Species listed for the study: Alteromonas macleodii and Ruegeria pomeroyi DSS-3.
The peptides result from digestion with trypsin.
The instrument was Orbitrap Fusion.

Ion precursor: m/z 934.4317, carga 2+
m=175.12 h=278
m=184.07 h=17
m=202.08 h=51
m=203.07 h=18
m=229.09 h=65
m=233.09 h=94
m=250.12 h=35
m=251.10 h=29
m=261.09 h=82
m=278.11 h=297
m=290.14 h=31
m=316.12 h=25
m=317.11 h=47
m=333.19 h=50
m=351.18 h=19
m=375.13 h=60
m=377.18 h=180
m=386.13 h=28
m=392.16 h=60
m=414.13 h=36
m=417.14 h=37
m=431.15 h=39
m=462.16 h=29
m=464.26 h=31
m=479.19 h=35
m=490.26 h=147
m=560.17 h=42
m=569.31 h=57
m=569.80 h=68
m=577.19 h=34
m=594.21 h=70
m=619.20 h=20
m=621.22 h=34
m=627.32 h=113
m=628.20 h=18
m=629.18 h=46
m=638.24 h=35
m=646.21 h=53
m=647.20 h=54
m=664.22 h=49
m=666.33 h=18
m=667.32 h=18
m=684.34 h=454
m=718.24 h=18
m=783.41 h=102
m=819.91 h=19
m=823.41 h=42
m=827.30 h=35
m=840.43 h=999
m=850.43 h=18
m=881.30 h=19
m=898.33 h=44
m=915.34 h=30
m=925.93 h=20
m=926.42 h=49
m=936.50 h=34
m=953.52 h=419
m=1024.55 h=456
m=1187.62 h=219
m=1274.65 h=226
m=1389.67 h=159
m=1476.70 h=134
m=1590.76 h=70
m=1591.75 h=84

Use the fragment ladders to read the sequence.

The neutral mass of the precursor (m/z 934.4317, 2+) is 1866.849 Da.

From a start of water plus a proton (19.018), the y ions read from the C-terminal end:
y1 175.12: +156.10 = R
y2 290.14: +115.02 = D
y3 377.18: +87.04 = S
y4 490.26: +113.08 = L/I
y5 627.32: +137.06 = H
y6 684.34: +57.02 = G
y7 783.41: +99.07 = V
y8 840.43: +57.02 = G
y9 953.52: +113.09 = L/I
y10 1024.55: +71.03 = A
y11 1187.62: +163.07 = Y
y12 1274.65: +87.03 = S
y13 1389.67: +115.02 = D
y14 1476.70: +87.03 = S
y15 1590.76: +114.06 = N
Intact peptide (MH+) less the final y ion: 277.10 = a gap (could be N + Y, in either order)

b series, N-terminal end first, starting from the mass of a proton (1.007):
b2 278.11: +277.10 = a gap (could be N + Y, in either order)
b3 392.16: +114.05 = N
b4 479.19: +87.03 = S
b5 594.21: +115.02 = D
b 915.34: +321.13 = an unassigned stretch

Result: (277.10 Da)NSDSYALGVGHLSDR, incomplete where a mass is shown. Read L as L or I.

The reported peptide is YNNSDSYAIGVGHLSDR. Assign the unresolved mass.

The gap of 277.10 is YN, calculated 277.106.
Its calculated mass is 1866.850 Da, and the precursor gives 1866.849.

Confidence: high, 99%
Interpreted peaks:
y8 840.43
y10 1024.55
y6 684.34
y9 953.52
b2 278.11
y1 175.12
y12 1274.65
y11 1187.62
y3 377.18
y13 1389.67
y4 490.26
y14 1476.70
y5 627.32
y7 783.41
int SY-18 233.09
y15+i 1591.75
b2-17 261.09
b5 594.21
y15 1590.76
int NN 229.09
b3-17 375.13
b3 392.16
int NS 202.08
b6-17 664.22
int NSD 317.11
b8-17 898.33
int NNSD 431.15
b4 479.19
a2 250.12
b5-17 577.19
y2 290.14
b8 915.34
int SY 251.10
b4-17 462.16
int NNS 316.12
int GVGH 351.18
y6-18 666.33
int SD 203.07
y6-17 667.32
int NS-18 184.07